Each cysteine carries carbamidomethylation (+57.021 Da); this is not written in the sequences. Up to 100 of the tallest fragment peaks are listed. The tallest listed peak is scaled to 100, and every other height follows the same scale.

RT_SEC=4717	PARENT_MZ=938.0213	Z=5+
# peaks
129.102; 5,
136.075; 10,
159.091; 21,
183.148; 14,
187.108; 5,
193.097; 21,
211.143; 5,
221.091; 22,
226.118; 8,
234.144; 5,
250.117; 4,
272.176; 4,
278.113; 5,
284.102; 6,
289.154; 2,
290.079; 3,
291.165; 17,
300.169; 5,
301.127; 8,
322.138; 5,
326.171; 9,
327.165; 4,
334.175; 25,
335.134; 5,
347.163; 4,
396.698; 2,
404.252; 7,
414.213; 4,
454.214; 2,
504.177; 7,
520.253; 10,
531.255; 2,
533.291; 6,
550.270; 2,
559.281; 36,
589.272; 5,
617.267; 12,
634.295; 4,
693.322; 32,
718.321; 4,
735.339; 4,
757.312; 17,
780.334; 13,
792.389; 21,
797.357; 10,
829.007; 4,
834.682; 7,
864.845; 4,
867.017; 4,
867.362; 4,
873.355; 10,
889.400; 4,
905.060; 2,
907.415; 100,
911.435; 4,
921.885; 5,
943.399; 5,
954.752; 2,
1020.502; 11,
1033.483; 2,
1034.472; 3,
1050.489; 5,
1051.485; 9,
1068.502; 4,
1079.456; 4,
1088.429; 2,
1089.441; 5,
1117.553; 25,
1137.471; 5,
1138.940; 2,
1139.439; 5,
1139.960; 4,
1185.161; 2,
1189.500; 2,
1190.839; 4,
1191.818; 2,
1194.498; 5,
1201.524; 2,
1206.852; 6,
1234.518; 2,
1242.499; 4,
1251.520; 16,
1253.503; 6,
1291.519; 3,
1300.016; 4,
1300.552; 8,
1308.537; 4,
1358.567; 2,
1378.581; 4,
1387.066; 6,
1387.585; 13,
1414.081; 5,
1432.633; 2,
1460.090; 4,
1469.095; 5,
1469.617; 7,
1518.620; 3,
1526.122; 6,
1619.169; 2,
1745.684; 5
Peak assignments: {"234.144": "y(2) +SK", "291.165": "y(3) +G", "404.252": "y(4) +I", "533.291": "y(5) +E", "693.322": "y(6) +C", "347.163": "y(6) 2+", "792.389": "y(7) +V", "396.698": "y(7) 2+", "907.415": "y(8) +D", "454.214": "y(8) 2+", "1020.502": "y(9) +I", "1117.553": "y(10) +P", "559.281": "y(10) 2+", "954.752": "y(25) 3+", "1206.852": "y(31) 3+", "221.091": "b(2) +GY", "334.175": "b(3) +I", "520.253": "b(4) +W", "634.295": "b(5) +N", "797.357": "b(6) +Y", "1068.502": "b(9) +GTL", "129.102": "y(1)-H2O", "889.400": "y(8)-H2O", "550.270": "y(10)-H2O 2+", "617.267": "b(5)-NH3", "780.334": "b(6)-NH3", "1051.485": "b(9)-NH3", "193.097": "a(2)", "183.148": "internal LP-CO", "211.143": "internal LP", "226.118": "internal PQ", "250.117": "internal NY-CO", "272.176": "internal IW-CO", "278.113": "internal NY", "290.079": "internal CE", "300.169": "internal IW", "301.127": "internal WN", "322.138": "internal YGT", "326.171": "internal DPI", "327.165": "internal PQT", "335.134": "internal NYG", "414.213": "internal IWN", "504.177": "internal DVCE", "757.312": "internal PQTWED", "136.075": "imm Y", "159.091": "imm W"}
Top hit: GYIWNYGTLPQTWEDPHEKDKSTNCFGDNDPIDVCEIGSK (0.90)
PTMs: only the fixed ones; Precursor error: -1.1 ppm; Protein's organism: Homo sapiens

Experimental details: Sample origin: Homo sapiens. Conditions of this sample: extract: whole proteome; method: triplex SILAC (light/medium/heavy), basic reversed-phase fractionation, Q Exactive; silac mix: light lenalidomide 1 uM, medium lenalidomide 10 uM, heavy DMSO; fraction: 11. Digested with trypsin. MS/MS fragmentation: HCD.